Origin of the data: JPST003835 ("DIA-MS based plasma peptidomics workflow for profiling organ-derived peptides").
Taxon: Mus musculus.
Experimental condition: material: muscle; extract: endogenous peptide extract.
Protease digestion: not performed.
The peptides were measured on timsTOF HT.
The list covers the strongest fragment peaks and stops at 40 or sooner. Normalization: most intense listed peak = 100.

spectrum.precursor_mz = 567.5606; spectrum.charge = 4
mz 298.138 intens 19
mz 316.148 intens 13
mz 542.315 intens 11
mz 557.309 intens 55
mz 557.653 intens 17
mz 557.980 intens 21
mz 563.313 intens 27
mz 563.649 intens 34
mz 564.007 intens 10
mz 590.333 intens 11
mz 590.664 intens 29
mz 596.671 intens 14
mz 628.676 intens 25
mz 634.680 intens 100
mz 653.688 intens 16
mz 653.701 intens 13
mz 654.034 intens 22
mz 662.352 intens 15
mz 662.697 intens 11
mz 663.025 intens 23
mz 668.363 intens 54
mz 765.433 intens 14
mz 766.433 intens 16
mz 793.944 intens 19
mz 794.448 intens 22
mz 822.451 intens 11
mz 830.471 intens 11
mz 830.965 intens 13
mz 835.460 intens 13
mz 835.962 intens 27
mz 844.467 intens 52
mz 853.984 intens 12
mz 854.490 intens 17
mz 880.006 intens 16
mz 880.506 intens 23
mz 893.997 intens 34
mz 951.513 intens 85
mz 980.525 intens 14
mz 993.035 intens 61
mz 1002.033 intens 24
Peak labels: 765.433 (b13++), 793.944 (b14++ +G), 844.467 (b15++ +T), 563.313 (b15+++), 893.997 (b16++ +V), 951.513 (b17++ +D), 634.680 (b17+++), 1002.033 (b18++ +T), 668.363 (b18+++), 835.460 (b15-H2O++), 835.962 (b15-NH3++), 993.035 (b18-H2O++), 563.649 (b15+++ iso1), 794.448 (b14++ iso1)
Candidate peptides: {"YDKRGIVRKVNAEGTVDTVF": "90%"}
PTMs: none
Elemental formula: C100H163N29O31
Calculated mass: 2266.2070 Da
Mass error: +2.8 ppm
Intensity explained: 55%
Backbone bonds with an ion: 6 of 19
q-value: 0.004
Source protein: Adenylate kinase isoenzyme 1 (Ak1, Q9R0Y5)
Position in protein: 164-183
Order not fixed by the main ion series: Y1-E13, V19-F20